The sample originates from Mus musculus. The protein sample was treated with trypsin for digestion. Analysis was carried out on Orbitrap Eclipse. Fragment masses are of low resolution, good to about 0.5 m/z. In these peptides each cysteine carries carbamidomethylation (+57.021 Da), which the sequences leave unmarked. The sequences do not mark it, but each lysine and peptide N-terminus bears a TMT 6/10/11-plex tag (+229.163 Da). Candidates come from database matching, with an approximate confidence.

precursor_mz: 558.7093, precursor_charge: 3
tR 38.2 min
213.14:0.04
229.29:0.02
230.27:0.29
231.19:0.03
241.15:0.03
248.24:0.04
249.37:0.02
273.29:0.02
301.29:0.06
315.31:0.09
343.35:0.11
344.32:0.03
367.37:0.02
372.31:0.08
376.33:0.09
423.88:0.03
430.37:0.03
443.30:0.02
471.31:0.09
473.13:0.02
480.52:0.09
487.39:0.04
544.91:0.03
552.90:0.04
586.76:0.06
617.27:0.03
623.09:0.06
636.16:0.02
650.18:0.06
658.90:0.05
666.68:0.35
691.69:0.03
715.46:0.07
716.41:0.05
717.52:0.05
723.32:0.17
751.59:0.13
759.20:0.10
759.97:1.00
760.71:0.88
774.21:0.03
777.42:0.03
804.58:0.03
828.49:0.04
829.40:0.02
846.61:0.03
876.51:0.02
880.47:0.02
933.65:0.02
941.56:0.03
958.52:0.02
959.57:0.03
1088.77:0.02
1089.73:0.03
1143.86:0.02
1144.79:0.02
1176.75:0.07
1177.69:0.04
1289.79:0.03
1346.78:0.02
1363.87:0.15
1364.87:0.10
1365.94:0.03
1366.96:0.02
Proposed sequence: ISGVELLKK [99%]
Modifications: only the fixed ones; Chemical formula: C69[13C]12H143N14[15N]3O19; Precursor mass error: +0.1 ppm; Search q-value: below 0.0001; Protein match: Sulfotransferase 1B1 (Sult1b1, Q9QWG7); Position in protein: 91-99; Species: Mus musculus; Precursor neutral mass: 1673.106 Da
Explained peaks:
- a1, 315.31
- b1, 343.35
- y2++, 367.37
- y1, 376.33
- y3++, 423.88
- b2, 430.37
- b7++, 471.31
- y4++, 480.52
- b3, 487.39
- y5++, 544.91
- parent-H2O+++, 552.90
- y7++, 623.09
- b8++, 650.18
- y8++, 666.68
- b5, 715.46
- b6, 828.49
- b6 isotope, 829.40
- y3, 846.61
- b7, 941.56
- y4, 959.57
- y5, 1088.77